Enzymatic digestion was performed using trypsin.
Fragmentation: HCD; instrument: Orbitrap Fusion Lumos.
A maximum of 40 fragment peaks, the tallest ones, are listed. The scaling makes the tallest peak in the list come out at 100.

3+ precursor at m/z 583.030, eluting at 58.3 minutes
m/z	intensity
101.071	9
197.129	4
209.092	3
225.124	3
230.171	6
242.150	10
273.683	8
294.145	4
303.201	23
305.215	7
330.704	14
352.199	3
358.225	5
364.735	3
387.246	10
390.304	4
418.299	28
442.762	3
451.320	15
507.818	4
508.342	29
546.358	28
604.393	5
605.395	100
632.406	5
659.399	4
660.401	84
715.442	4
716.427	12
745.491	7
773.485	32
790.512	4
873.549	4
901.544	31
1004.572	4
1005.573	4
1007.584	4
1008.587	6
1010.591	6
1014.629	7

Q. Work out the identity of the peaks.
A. 451.320: y1 +K(+304.21), 508.342: y2 +G, 605.395: y3 +P, 303.201: y3²⁺, 418.299: b1 +(+304.21)-L, 546.358: b2 +Q, 660.401: b3 +N, 773.485: b4 +L, 901.544: b5 +Q, 1014.629: b6 +L, 715.442: y4-H2O, 716.427: y4-NH3, 390.304: a1, 632.406: a3, 745.491: a4, 873.549: a5, 242.150: LQ internal, 101.071: Imm-Q, 305.215: whole tag

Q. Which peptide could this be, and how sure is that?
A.
* (+304.21)-LQNLQLQPGK(+304.21) (99%)

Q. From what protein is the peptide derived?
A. Sterol carrier protein 2 (Scp2, P32020), residues 535 to 544.

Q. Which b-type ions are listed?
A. b1, b2, b3, b4, b5 and b6.

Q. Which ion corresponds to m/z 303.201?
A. m/z 303.201 is assigned as y3²⁺, that is, the last 3 residues (PGK), charge 2+.